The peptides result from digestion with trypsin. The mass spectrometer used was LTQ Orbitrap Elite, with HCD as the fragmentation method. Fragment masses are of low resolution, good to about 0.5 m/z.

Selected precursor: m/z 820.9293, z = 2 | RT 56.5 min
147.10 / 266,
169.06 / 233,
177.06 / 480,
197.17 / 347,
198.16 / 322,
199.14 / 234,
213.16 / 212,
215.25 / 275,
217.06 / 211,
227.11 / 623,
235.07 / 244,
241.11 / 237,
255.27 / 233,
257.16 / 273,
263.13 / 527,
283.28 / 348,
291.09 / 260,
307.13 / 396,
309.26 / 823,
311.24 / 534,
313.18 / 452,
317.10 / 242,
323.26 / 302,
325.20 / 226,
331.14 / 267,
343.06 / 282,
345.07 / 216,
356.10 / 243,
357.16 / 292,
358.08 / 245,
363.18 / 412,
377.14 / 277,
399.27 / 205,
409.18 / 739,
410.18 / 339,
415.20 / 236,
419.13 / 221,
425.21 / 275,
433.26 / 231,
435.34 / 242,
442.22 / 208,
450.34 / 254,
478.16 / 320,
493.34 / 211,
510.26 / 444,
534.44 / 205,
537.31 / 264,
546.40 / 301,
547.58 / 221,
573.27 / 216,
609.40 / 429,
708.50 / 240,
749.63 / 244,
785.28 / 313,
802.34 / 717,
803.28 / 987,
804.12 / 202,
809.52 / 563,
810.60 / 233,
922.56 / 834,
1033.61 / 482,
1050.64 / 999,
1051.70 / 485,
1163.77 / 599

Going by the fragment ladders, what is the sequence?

The precursor's neutral mass is 1639.844 Da, given m/z 820.9293 and charge 2+.

y ladder, read from the C-terminal end, beginning with water plus a proton (19.018):
y1 147.10: +128.08 = K/Q
y3 363.18: +216.08 = a mass that would fit C + L/I, or D + T, or E + S
y4 510.26: +147.08 = F
y5 609.40: +99.14 = V
y6 708.50: +99.10 = V
y7 809.52: +101.02 = T
y8 922.56: +113.04 = L/I
y9 1050.64: +128.08 = K/Q
y10 1163.77: +113.13 = L/I
End of the y ladder to MH+: 477.08 = residues not identified by this step

From a start of one proton (1.007), the b ions read from the N-terminal end:
b2 263.13: +262.12 = a mass that would fit D + F, or D + M(+15.99), or M + M, or V + Y
b3 377.14: +114.01 = N
b4 478.16: +101.02 = T

Combined: [262.12 Da]NTL(K/Q)LTVVF[216.08 Da](K/Q). These steps give only the mass of each gap. L = Leu or Ile.

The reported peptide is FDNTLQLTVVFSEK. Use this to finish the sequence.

FD accounts for the 262.12 gap (calc. 262.095).
SE accounts for the 216.08 gap (calc. 216.075).
Total: 1639.846 Da calculated, 1639.844 Da from the precursor.

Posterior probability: 99%
Explained peaks:
147.10,y1
235.07,a2
263.13,b2
363.18,y3
377.14,b3
478.16,b4
493.34,y4-NH3
510.26,y4
573.27,b5-H2O
609.40,y5
708.50,y6
809.52,y7
810.60,y7 iso1
922.56,y8
1050.64,y9
1051.70,y9 iso1
1163.77,y10